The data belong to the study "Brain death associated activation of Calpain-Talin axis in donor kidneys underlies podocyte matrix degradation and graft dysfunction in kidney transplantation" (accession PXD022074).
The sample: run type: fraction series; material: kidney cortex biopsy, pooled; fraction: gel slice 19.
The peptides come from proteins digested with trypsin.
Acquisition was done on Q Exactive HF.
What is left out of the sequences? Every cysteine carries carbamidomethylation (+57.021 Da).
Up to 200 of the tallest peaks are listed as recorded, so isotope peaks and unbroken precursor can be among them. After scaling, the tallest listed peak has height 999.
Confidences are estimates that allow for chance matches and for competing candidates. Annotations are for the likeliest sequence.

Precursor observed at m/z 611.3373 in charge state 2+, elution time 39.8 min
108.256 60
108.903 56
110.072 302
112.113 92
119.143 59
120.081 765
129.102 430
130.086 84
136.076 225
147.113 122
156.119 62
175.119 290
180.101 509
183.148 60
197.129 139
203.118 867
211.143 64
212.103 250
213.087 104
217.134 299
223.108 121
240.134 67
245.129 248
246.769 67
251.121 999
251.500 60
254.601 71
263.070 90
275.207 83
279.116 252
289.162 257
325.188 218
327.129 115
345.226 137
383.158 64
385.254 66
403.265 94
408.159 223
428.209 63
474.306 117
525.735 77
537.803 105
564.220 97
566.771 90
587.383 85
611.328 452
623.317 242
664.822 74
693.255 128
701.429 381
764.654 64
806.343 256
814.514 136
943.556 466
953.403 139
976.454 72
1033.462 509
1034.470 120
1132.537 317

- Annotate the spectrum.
  m/z 120.081: imm. F
m/z 129.102: y1-H2O
m/z 130.086: y1-NH3
m/z 147.113: y1
m/z 251.121: a2
m/z 275.207: y2
m/z 279.116: b2
m/z 385.254: y3-H2O
m/z 403.265: y3
m/z 408.159: b3
m/z 474.306: y4
m/z 537.803: y9²⁺
m/z 587.383: y5
m/z 701.429: y6
m/z 814.514: y7
m/z 943.556: y8

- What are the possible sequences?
  1. FMELNLAQKK, confident, 99%

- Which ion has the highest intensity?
  The signal at m/z 251.121 corresponds to a2, namely the first 2 residues (FM), charge 1+, minus CO.